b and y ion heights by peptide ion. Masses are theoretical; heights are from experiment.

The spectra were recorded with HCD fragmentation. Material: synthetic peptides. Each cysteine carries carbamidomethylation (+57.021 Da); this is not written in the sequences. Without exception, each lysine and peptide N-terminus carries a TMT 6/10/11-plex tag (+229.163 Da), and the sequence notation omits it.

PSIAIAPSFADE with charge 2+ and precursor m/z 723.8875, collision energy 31
148.060(0.09) (y_1)
263.087(0.19) (y_2)
334.124(0.06) (y_3)
414.255(0.03) (b_2)
481.193(0.05) (y_4)
527.339(0.08) (b_3)
598.376(0.28) (b_4)
665.278(0.29) (y_6)
711.460(0.60) (b_5)
736.315(0.11) (y_7)
782.497(1.00) (b_6)
966.582(0.10) (b_8)
1113.651(0.04) (b_9)
1184.688(0.04) (b_10)

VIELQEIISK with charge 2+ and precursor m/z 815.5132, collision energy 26
329.239(1.00) (b_1)
376.276(0.71) (y_1)
442.323(0.60) (b_2)
463.308(0.90) (y_2)
571.365(0.68) (b_3)
576.392(0.57) (y_3)
684.449(0.71) (b_4)
689.476(0.56) (y_4)
812.508(0.40) (b_5)
818.518(0.29) (y_5)
941.551(0.57) (b_6)
946.577(0.56) (y_6)
1054.635(0.72) (b_7)
1059.661(0.55) (y_7)
1167.719(0.58) (b_8)
1188.704(0.66) (y_8)
1254.751(0.21) (b_9)
1301.788(0.64) (y_9)

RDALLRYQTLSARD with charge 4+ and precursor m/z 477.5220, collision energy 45
134.045(0.08) (y_1)
181.095(0.12) (y_3^2+)
193.639(0.32) (b_1^2+)
251.153(0.71) (b_2^2+)
286.671(0.25) (b_3^2+)
290.146(0.12) (y_2)
318.873(0.11) (b_6^3+)
343.213(0.36) (b_4^2+)
361.183(0.20) (y_3)
399.755(0.26) (b_5^2+)
415.914(0.05) (b_8^3+)
448.215(1.00) (y_4)
449.596(0.09) (b_9^3+)
487.291(0.08) (b_10^3+)
501.298(0.09) (b_2)
559.338(0.20) (b_7^2+)
561.299(0.43) (y_5)
572.335(0.06) (b_3)
611.831(0.07) (y_10^2+)
623.367(0.04) (b_8^2+)
662.347(0.26) (y_6)
673.891(0.03) (b_9^2+)
685.419(0.11) (b_4)
703.891(0.05) (y_12^2+)
730.433(0.03) (b_10^2+)
790.405(0.04) (y_7)
798.503(0.12) (b_5)
953.469(0.04) (y_8)

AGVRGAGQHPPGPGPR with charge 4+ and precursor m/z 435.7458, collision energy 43
175.119(0.25) (y_1)
213.627(0.13) (y_4^2+)
272.172(0.04) (y_2)
290.664(0.13) (y_6^2+)
301.207(0.11) (b_1)
307.203(0.04) (b_4^2+)
329.193(0.10) (y_3)
339.190(0.06) (y_7^2+)
358.229(0.14) (b_2)
399.743(0.29) (b_7^2+)
426.246(0.37) (y_4)
457.297(0.17) (b_3)
463.772(0.30) (b_8^2+)
483.267(0.59) (y_5)
532.302(0.06) (b_9^2+)
580.320(1.00) (y_6)
677.373(0.15) (y_7)
798.478(0.13) (b_7)
926.537(0.13) (b_8)

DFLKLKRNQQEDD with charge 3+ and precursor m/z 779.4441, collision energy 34
345.197(1.00) (b_1)
481.807(0.16) (b_4^2+)
492.266(0.16) (b_2)
538.349(0.11) (b_5^2+)
687.862(0.05) (y_9^2+)
716.978(0.16) (b_6^2+)
795.029(0.11) (b_7^2+)
852.050(0.05) (b_8^2+)
866.491(0.11) (y_10^2+)
904.375(0.11) (y_7)
923.033(0.05) (y_11^2+)
962.608(0.05) (b_4)
996.568(0.47) (y_12^2+)

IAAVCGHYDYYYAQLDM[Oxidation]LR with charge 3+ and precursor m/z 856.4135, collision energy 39
175.119(0.17) (y_1)
288.203(0.06) (y_2)
343.254(0.20) (b_1)
414.291(0.19) (b_2)
435.238(0.06) (y_3)
469.758(0.45) (b_7^2+)
485.328(0.51) (b_3)
550.265(0.02) (y_4)
551.289(0.11) (b_8^2+)
584.397(0.38) (b_4)
608.803(1.00) (b_9^2+)
663.349(0.02) (y_5)
690.334(0.16) (b_10^2+)
744.428(0.29) (b_5)
771.866(0.06) (b_11^2+)
791.408(0.02) (y_6)
801.449(0.50) (b_6)
862.445(0.04) (y_7)
938.508(0.04) (b_7)
1025.508(0.04) (y_8)
1188.572(0.02) (y_9)
1216.598(0.01) (b_9)
1351.635(0.01) (y_10)
1466.662(0.01) (y_11)

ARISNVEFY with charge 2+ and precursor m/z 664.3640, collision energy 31
182.081(0.15) (y_1)
329.150(0.19) (y_2)
386.237(0.06) (b_5^2+)
435.772(0.09) (b_6^2+)
457.308(0.02) (b_2)
500.293(1.00) (b_7^2+)
573.827(0.46) (b_8^2+)
771.467(0.07) (b_5)
870.536(0.08) (b_6)
999.578(0.37) (b_7)
1146.647(0.05) (b_8)

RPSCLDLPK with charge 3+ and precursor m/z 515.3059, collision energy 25
237.168(0.11) (y_2^2+)
285.682(0.01) (b_3^2+)
293.710(0.01) (y_3^2+)
365.697(0.03) (b_4^2+)
376.276(0.06) (y_1)
422.239(0.03) (b_5^2+)
473.328(0.37) (y_2)
479.753(1.00) (b_6^2+)
536.295(0.34) (b_7^2+)
584.821(0.02) (b_8^2+)
586.413(0.31) (y_3)
701.440(0.04) (y_4)
814.524(0.01) (y_5)
958.498(0.04) (b_6)
1071.582(0.04) (b_7)

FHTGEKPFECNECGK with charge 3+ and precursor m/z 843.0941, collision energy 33
376.276(0.14) (y_1)
377.239(0.86) (b_1)
433.297(0.29) (y_2)
514.298(0.57) (b_2)
579.837(1.00) (b_6^2+)
593.328(0.57) (y_3)
615.345(0.29) (b_3)
701.898(0.29) (b_8^2+)
722.370(0.29) (y_4)
766.419(0.57) (b_9^2+)
801.409(0.43) (b_5)
836.413(0.29) (y_5)
863.936(0.43) (y_10^2+)
903.456(0.14) (b_11^2+)
956.969(0.57) (y_12^2+)
967.977(0.29) (b_12^2+)
996.444(0.43) (y_6)
1007.492(0.57) (y_13^2+)
1076.022(0.57) (y_14^2+)
1076.503(0.57) (b_14^2+)
1125.487(0.14) (y_7)
1369.608(0.43) (y_9)

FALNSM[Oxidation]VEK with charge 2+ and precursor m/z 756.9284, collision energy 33
376.276(0.93) (y_1)
377.239(0.90) (b_1)
448.276(1.00) (b_2)
505.318(0.39) (y_2)
561.360(0.64) (b_3)
604.387(0.39) (y_3)
675.403(0.46) (b_4)
751.422(0.06) (y_4)
762.435(0.26) (b_5)
838.454(0.10) (y_5)
909.470(0.04) (b_6)
952.497(0.09) (y_6)
1008.539(0.04) (b_7)
1065.581(0.08) (y_7)
1136.618(0.08) (y_8)
1137.581(0.12) (b_8)

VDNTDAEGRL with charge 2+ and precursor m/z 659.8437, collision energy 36
132.102(0.04) (y_1)
288.203(0.02) (y_2)
329.239(0.29) (b_1)
345.224(0.64) (y_3)
444.266(0.59) (b_2)
474.267(0.03) (y_4)
545.304(0.92) (y_5)
558.308(0.12) (b_3)
594.296(0.25) (b_9^2+)
659.356(0.11) (b_4)
761.379(0.06) (y_7)
774.383(1.00) (b_5)
845.420(0.25) (b_6)
875.422(0.30) (y_8)
974.463(0.28) (b_7)
990.449(0.16) (y_9)
1031.484(0.08) (b_8)

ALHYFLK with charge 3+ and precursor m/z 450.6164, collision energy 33
245.184(0.01) (y_2^2+)
276.179(0.93) (b_3^2+)
301.207(0.13) (b_1)
318.718(0.03) (y_3^2+)
357.710(0.36) (b_4^2+)
376.276(0.54) (y_1)
414.291(0.85) (b_2)
431.245(0.09) (b_5^2+)
468.779(0.01) (y_5^2+)
487.787(0.01) (b_6^2+)
489.360(1.00) (y_2)
551.350(0.93) (b_3)
636.428(0.81) (y_3)
714.414(0.06) (b_4)
799.492(0.19) (y_4)
861.482(0.01) (b_5)